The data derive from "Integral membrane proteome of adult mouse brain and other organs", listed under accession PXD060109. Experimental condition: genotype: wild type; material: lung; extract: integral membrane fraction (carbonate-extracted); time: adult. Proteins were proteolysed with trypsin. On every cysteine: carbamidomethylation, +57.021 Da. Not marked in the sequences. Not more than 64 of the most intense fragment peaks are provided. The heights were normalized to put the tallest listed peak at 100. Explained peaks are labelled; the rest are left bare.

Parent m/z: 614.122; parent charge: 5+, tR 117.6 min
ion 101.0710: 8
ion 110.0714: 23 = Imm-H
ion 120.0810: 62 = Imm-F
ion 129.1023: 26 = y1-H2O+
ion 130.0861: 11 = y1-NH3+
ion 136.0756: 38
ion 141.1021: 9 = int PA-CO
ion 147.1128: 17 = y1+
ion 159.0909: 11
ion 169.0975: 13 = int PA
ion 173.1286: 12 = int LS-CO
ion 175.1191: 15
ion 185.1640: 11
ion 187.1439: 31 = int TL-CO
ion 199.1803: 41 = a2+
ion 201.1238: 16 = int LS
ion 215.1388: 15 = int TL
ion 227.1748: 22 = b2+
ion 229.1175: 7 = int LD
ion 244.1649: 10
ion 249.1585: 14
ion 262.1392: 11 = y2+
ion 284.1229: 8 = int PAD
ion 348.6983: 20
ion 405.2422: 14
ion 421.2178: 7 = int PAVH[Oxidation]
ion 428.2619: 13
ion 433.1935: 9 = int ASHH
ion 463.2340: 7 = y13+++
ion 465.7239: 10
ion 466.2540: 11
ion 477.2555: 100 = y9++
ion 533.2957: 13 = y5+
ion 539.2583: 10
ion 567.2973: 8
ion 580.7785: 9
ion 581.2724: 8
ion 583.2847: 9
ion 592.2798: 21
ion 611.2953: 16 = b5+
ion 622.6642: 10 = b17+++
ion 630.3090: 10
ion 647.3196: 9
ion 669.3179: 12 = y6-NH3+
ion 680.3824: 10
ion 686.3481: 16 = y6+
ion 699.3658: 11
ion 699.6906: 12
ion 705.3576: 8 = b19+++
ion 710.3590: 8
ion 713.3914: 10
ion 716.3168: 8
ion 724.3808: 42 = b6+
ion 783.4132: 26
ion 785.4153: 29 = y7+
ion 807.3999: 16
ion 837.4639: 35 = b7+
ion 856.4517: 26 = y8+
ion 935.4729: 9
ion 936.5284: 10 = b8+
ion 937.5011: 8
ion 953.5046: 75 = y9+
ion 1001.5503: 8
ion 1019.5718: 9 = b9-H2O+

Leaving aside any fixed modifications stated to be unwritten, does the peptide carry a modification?
Yes. To be listed: oxidation on H23.

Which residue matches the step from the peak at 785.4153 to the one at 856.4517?
The step is 71.0364; alanine (A) has residue mass 71.0371 and matches it.

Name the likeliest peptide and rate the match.
LLSHCLLVTLASHHPADFTPAVH[Oxidation]ASLDK
Chance of being right: 90%

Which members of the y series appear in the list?
y1, y2, y5, y6, y7, y8, y9 and y13.

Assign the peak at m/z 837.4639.
m/z: 837.4639 | Ion: b7+ | Description: the first 7 residues (LLSHCLL), charge 1+

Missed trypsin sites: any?
No missed cleavages.

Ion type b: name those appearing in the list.
b2, b5, b6, b7, b8, b17 and b19.